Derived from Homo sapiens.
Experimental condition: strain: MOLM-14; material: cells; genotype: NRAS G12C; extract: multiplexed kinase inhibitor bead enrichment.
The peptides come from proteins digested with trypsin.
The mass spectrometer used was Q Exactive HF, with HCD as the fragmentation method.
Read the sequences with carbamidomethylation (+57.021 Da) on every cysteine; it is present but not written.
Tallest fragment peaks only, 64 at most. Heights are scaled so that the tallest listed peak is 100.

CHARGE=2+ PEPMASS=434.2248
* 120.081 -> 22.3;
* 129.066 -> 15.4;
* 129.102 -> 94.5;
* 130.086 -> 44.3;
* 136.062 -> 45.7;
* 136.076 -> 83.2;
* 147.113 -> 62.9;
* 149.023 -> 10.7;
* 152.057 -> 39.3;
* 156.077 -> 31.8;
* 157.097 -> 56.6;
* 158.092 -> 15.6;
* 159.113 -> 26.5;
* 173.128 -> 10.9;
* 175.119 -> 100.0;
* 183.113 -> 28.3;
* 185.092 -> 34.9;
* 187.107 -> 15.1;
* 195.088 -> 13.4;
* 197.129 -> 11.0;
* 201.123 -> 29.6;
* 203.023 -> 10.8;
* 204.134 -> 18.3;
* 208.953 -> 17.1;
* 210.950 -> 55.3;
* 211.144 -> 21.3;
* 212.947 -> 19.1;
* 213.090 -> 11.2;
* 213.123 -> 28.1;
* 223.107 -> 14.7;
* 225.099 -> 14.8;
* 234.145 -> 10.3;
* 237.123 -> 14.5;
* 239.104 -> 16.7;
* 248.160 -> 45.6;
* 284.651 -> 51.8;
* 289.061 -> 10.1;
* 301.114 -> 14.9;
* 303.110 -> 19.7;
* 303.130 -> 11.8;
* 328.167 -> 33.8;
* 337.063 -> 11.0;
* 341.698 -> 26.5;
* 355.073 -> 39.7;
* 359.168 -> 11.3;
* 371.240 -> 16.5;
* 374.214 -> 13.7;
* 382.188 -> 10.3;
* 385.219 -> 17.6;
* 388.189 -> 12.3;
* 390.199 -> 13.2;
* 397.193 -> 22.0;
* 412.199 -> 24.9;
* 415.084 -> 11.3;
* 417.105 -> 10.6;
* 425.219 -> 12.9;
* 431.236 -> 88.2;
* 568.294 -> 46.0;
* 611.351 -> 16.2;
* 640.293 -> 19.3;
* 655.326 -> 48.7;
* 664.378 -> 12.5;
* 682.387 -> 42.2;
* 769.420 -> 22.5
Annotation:
158.092  y1-NH3
175.119  y1
213.123  b2
284.651  y5 2+
328.167  y6 2+
374.214  y3
425.219  parent-H2O 2+
431.236  y4
568.294  y5
655.326  y6
Suggested sequence: (ac)-GLSHGAQR
Conf.: probable, 85%
Also possible: another sequence or form - outside chance, 15%
Modifications: acetylation on the N-terminus; Error: -0.9 ppm; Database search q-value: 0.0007; Measured neutral mass: 866.435 Da; Stretches of unproven order: G1-L2, A6-Q7